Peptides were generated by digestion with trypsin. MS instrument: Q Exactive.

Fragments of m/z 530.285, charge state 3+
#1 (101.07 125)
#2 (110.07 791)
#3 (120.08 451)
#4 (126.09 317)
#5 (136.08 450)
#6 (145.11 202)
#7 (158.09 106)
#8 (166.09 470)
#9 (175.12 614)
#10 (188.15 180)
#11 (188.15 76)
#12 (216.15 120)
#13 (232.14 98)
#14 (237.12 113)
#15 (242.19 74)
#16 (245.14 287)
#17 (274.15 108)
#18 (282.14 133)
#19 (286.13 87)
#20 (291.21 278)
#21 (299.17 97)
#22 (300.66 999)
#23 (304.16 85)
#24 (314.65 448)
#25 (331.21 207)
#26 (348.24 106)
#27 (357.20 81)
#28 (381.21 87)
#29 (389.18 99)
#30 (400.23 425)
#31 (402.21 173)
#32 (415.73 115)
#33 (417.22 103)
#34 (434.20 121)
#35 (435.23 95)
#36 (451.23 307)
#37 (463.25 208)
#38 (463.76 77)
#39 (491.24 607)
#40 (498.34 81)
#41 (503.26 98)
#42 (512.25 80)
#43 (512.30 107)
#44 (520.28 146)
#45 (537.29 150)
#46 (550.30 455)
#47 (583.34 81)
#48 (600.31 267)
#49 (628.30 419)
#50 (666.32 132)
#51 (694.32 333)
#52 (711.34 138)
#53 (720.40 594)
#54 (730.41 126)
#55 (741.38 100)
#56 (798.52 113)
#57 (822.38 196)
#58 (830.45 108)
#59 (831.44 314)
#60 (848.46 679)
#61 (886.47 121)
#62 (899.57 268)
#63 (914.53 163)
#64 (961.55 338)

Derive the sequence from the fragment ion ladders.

The 3+ precursor at m/z 530.285 corresponds to a neutral mass of 1587.833 Da.

y ladder, starting at 19.018 for water plus a proton, read from the C-terminus:
y1 175.12: +156.10 = R
y2 304.16: +129.04 = E
y3 451.23: +147.07 = F
y4 550.30: +99.07 = V
y 720.40: +170.10 = a gap, perhaps A + V, or G + L/I
y 848.46: +128.06 = Q
y 961.55: +113.09 = L/I
Remainder from the last y ion to MH+: 627.29 = an unread stretch

b series, N-terminal end first, starting from the mass of a proton (1.007):
b1 232.14: +231.13 = S with the terminal +144.10
b2 331.21: +99.07 = V
b3 491.24: +160.03 = C(+57.02)
b4 628.30: +137.06 = H
b5 741.38: +113.08 = L/I

Partial sequence: [+144.1021]-SVC[+57.0215]HLQ[170.10]VFER. I and L are not distinguished.

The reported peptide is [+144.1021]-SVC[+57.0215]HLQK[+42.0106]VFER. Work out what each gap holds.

K[+42.0106] accounts for the 170.10 gap (calc. 170.106).
Its calculated mass is 1587.831 Da, and the precursor gives 1587.833.

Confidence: 0.90
Explained peaks: 175.12 is y1 | 304.16 is y2 | 451.23 is y3 | 550.30 is y4 | 720.40 is y5 | 848.46 is y6 | 961.55 is y7 | 232.14 is b1 | 331.21 is b2 | 491.24 is b3 | 628.30 is b4 | 314.65 is b4^2+ | 741.38 is b5 | 435.23 is b6^2+ | 520.28 is b7^2+ | 158.09 is y1-NH3 | 434.20 is y3-NH3 | 830.45 is y6-H2O | 831.44 is y6-NH3 | 415.73 is y6-H2O^2+ | 463.25 is a3 | 299.17 is internal-QK[+42.0106] | 101.07 is immonium Q | 110.07 is immonium H | 120.08 is immonium F | 126.09 is immonium K(ac)-NH3 | 145.11 is cleaved tag